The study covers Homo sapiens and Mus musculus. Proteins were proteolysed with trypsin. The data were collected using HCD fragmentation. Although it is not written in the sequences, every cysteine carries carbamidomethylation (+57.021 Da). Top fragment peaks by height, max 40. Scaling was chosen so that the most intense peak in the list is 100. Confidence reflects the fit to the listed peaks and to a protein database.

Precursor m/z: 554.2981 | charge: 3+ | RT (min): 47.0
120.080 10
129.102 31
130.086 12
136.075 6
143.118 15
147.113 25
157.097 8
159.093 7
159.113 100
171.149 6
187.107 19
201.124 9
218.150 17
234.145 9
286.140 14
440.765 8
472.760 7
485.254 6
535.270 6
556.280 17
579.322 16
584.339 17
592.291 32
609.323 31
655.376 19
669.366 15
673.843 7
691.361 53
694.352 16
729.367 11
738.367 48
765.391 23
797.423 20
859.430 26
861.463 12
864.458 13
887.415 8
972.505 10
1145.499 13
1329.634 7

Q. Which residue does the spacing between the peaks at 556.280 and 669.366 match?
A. Subtraction gives 113.086, which matches the residue mass of leucine or isoleucine (L/I) (113.084).

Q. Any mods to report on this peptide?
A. No modifications to list.

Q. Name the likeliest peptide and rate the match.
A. ERQAALQVADGFISR (99%)

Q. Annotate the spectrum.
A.
- imm. F, 120.080
- int(VAD), 286.140
- b4, 485.254
- b5, 556.280
- y5, 579.322
- b6, 669.366
- b13-18^2, 691.361
- y6, 694.352
- y7, 765.391
- b7, 797.423
- y8, 864.458
Probably co-isolated: KADIGVAM(ox)GIVGSDVSK [z=3] - y1 147.113, y2 234.145, y5 535.270, b6 584.339, y6 592.291, b7 655.376, b9 859.430, y9 861.463